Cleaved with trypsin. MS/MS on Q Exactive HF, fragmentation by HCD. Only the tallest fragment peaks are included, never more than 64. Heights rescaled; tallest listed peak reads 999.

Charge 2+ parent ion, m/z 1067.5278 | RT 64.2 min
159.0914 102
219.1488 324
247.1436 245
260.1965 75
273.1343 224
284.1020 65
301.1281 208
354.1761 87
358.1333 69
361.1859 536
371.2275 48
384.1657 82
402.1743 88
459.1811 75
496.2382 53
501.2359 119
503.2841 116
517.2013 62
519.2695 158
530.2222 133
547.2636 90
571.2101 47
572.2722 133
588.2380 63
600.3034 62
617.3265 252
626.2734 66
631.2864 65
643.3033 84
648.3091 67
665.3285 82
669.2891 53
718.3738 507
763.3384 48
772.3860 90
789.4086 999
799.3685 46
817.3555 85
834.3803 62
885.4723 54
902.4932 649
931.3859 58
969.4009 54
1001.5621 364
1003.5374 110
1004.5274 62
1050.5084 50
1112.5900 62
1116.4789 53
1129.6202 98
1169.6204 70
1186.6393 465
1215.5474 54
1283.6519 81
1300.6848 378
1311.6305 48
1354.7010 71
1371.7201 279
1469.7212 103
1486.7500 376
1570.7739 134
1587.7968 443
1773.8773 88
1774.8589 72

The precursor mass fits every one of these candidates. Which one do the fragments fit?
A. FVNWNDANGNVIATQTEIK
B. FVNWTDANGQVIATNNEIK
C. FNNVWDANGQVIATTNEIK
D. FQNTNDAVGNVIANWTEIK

It is B, FVNWTDANGQVIATNNEIK. b and y ions matched in the spectrum: 6 for A, 20 for B, 2 for C and 1 for D.

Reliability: 99%
Fragment ions: 159.0914 = W immonium, 219.1488 = a2, 247.1436 = b2, 260.1965 = y2, 273.1343 = NW-CO internal, 301.1281 = NW internal, 358.1333 = NNE internal, 361.1859 = b3, 371.2275 = y3-H2O, 384.1657 = NWT-H2O internal, 402.1743 = NWT internal, 459.1811 = TNNE internal, 503.2841 = y4, 517.2013 = NWTD internal, 519.2695 = a4, 547.2636 = b4, 600.3034 = y5-NH3, 617.3265 = y5, 631.2864 = b5-NH3, 648.3091 = b5, 718.3738 = y6, 763.3384 = b6, 772.3860 = y7-NH3, 789.4086 = y7, 817.3555 = b7-NH3, 834.3803 = b7, 885.4723 = y8-NH3, 902.4932 = y8, 931.3859 = b8-NH3, 1001.5621 = y9, 1112.5900 = y10-NH3, 1116.4789 = b10-NH3, 1129.6202 = y10, 1169.6204 = y11-NH3, 1186.6393 = y11, 1215.5474 = b11-NH3, 1283.6519 = y12-NH3, 1300.6848 = y12, 1354.7010 = y13-NH3, 1371.7201 = y13, 1469.7212 = y14-NH3, 1486.7500 = y14, 1570.7739 = y15-NH3, 1587.7968 = y15, 1773.8773 = y16